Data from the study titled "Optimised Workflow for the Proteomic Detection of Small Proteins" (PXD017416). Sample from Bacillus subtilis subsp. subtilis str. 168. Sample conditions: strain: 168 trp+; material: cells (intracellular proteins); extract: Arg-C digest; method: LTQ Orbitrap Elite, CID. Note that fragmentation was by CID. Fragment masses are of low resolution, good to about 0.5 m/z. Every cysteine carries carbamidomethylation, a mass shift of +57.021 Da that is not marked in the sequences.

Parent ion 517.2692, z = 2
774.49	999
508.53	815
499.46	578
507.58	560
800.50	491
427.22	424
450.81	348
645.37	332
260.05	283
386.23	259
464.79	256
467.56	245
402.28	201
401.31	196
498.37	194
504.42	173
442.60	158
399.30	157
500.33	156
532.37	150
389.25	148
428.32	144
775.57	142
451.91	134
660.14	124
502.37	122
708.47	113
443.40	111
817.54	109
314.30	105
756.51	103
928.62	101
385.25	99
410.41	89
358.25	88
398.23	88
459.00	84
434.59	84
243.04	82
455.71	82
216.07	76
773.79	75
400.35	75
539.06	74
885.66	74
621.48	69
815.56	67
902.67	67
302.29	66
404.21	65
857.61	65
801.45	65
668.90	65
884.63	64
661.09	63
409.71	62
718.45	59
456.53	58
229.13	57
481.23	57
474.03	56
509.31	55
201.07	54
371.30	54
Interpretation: MQELKGIGAS
Confidence in the match: almost certain, 99%
Modifications: none | Calculated monoisotopic mass: 1032.5274 Da | Protein match: Phosphoenolpyruvate-protein phosphotransferase (ptsI, P08838) | Precursor neutral mass: 1032.524 Da | Termini: one end was not made by the enzyme
Annotation:
y3-H2O+: 216.07
b2-NH3+: 243.04
b2+: 260.05
b3-H2O+: 371.30
y5-H2O+: 386.23
b3+: 389.25
y5+: 404.21
b9++: 464.79
b4+: 502.37
precursor-H2O++: 508.53
y6+: 532.37
y7+: 645.37
y8-H2O+: 756.51
y8+: 774.49
y8+ isotope: 775.57
b7+: 800.50
b7+ isotope: 801.45
b8+: 857.61
y9-H2O+: 884.63
y9+: 902.67
b9+: 928.62